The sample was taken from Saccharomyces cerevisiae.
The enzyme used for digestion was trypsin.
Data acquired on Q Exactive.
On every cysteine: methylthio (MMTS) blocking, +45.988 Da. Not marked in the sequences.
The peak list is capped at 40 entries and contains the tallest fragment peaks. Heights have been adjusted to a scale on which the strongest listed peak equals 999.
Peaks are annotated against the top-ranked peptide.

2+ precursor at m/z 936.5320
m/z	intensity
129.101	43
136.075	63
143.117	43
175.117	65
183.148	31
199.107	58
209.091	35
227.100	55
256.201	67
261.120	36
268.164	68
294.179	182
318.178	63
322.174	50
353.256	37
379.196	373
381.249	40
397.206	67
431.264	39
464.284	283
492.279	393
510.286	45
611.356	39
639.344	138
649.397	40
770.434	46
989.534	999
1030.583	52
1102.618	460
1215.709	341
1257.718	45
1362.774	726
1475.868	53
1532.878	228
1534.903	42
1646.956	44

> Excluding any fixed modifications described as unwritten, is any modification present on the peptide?
No, nothing to report.

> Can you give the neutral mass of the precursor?
Evaluating 2 × (m/z − 1.00728) gives 1871.049 Da.

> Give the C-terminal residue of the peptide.
Residue: arginine (R).

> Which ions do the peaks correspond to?
| m/z | ion |
|---|---|
| 175.117 | y1+ +R |
| 649.397 | y5+ |
| 989.534 | y8+ +PNE |
| 1102.618 | y9+ +L |
| 1215.709 | y10+ +I |
| 1362.774 | y11+ +F |
| 1475.868 | y12+ +I |
| 1532.878 | y13+ +G |
| 227.100 | b2+ +EP |
| 397.206 | b4+ +IG |
| 510.286 | b5+ +I |
| 770.434 | b7+ +FI |
| 209.091 | b2-H2O+ |
| 322.174 | b3-H2O+ |
| 379.196 | b4-H2O+ |
| 492.279 | b5-H2O+ |
| 639.344 | b6-H2O+ |
| 199.107 | a2+ |
| 268.164 | PIG internal |
| 318.178 | GIF internal |
| 381.249 | PIGI internal |
| 431.264 | IGIF internal |

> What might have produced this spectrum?
EPIGIFILPNETLFIR - 99%

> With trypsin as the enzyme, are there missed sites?
The peptide contains none.

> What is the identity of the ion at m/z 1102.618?
It is y9+ at m/z 1102.618: the last 9 residues (LPNETLFIR), charge 1+.

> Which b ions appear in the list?
b2, b4, b5 and b7.